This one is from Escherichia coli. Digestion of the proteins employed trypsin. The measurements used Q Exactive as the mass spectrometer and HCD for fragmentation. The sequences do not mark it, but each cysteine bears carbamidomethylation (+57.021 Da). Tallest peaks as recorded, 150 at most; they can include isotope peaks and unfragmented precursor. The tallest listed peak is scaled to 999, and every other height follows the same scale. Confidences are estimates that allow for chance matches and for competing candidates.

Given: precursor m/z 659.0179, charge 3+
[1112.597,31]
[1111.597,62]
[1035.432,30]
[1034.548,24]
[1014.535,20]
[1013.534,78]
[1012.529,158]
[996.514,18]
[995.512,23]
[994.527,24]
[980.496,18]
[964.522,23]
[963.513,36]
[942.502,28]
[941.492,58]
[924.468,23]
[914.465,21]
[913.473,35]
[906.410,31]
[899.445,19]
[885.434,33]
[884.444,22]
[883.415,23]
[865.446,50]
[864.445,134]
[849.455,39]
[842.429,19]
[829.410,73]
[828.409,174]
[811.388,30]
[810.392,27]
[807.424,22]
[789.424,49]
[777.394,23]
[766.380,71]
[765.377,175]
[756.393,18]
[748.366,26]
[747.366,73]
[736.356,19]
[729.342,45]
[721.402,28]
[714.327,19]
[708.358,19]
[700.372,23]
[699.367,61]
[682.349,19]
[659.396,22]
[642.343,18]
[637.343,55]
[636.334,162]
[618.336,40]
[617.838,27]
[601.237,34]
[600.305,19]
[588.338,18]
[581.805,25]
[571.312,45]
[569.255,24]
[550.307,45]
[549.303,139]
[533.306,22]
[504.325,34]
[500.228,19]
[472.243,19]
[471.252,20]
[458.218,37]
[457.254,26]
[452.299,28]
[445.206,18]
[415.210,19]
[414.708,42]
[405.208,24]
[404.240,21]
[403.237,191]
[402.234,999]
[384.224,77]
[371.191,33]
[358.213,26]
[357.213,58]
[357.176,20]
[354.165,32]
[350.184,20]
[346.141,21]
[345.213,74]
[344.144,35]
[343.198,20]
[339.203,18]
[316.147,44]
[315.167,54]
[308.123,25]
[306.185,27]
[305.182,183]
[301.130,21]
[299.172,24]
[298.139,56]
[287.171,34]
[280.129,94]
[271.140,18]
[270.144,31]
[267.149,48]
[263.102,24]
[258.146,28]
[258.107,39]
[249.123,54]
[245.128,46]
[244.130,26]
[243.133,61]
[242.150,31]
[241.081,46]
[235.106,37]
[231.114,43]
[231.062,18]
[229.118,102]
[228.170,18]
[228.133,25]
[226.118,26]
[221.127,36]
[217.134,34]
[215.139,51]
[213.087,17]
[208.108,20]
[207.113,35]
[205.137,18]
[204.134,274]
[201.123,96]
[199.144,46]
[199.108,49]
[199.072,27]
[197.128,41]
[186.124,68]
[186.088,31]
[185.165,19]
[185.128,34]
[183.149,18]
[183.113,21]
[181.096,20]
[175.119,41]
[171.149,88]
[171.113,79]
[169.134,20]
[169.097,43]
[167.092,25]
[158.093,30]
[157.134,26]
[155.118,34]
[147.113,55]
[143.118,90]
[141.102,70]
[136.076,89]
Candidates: no reliable match